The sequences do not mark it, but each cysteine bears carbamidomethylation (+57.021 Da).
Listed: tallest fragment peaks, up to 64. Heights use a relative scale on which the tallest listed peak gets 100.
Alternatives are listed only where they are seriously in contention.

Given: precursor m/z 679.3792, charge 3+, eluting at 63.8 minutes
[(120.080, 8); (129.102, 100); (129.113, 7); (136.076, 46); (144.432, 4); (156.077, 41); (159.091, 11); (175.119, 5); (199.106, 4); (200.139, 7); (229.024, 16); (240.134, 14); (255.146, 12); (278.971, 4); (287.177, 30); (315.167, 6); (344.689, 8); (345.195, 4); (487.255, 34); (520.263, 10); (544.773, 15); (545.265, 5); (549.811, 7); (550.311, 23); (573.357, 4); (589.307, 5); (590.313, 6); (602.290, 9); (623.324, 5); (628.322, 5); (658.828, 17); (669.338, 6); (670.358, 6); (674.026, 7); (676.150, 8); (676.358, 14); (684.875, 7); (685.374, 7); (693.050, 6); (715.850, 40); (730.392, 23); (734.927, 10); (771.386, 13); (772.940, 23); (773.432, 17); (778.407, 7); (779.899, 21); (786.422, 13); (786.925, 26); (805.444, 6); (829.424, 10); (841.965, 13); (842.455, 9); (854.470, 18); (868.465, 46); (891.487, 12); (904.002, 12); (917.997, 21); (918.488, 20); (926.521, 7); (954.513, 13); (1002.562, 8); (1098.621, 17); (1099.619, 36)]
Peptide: KADLSGITGARNLAVSQVVH
Certainty: 0.90
Elemental formula: C87H150N28O28; Calculated monoisotopic mass: 2035.1174 Da; Error: -0.8 ppm; Intensity explained: 19%; Cleavages seen: 8 of 19; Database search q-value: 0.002; From protein: Alpha-1-antichymotrypsin (SERPINA3, P01011); Species: Homo sapiens; Stretches of unproven order: L4-T8, G9-A14, V15-Q17
Marked peaks: 156.077 [y1], 255.146 [y2], 954.513 [y19^2], 200.139 [b2], 315.167 [b3], 786.422 [b8], 684.875 [b14^2], 841.965 [b17^2], 891.487 [b18^2], 676.358 [b14-NH3^2], 287.177 [a3], 129.113 [Imm-R], 685.374 [b14^2 isotope]

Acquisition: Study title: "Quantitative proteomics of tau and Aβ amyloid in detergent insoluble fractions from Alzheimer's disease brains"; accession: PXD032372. The material is from Homo sapiens. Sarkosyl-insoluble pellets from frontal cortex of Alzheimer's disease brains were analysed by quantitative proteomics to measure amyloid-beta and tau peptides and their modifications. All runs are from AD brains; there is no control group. Cleaved with Lys-N. Instrument: Orbitrap Eclipse (fragmentation by HCD).